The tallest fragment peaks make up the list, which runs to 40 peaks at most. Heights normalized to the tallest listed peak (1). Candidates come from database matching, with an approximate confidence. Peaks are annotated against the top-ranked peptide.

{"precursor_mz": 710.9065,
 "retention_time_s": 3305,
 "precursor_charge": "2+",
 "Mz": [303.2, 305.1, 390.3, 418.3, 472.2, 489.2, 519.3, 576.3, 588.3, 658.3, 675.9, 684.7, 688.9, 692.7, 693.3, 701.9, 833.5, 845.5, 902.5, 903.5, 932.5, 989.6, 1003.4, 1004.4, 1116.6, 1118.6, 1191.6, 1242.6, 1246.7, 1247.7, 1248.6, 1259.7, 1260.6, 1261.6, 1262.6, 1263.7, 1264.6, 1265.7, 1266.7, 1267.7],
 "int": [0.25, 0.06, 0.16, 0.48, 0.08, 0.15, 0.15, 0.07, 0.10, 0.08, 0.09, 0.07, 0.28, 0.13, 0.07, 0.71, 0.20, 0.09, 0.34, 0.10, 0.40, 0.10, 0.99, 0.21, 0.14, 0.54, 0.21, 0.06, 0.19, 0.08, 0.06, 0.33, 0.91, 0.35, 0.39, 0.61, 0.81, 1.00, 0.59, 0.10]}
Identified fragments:
303.2 → y3 +GAR
489.2 → y5 +GE
588.3 → y6 +V
845.5 → y9 +GTV
902.5 → y10 +G
1003.4 → y11 +T
418.3 → b1 +(tmtpro)-L
519.3 → b2 +T
576.3 → b3 +G
833.5 → b6 +GTV
932.5 → b7 +V
989.6 → b8 +G
1118.6 → b9 +E
1246.7 → b11 +GA
472.2 → y5-NH3
390.3 → a1
701.9 → precursor-H2O++
903.5 → y10 iso1
1004.4 → y11 iso1
1247.7 → b11 iso1
Peptide call: (tmtpro)-LTGGTVVGEGAR (confidence 0.99)
Modified residues: a TMTpro tag on the N-terminus; Formula: C54[13C]7H106N16[15N]2O20; Intensity explained: 46%; Neutral mass: 1419.798 Da

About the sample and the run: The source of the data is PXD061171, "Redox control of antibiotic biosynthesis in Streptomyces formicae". Sample organism: Streptomyces formicae. Proteolytic enzyme: trypsin. Run on Orbitrap Eclipse, fragmented with CID. The fragment scans are low resolution (about ±0.5 m/z).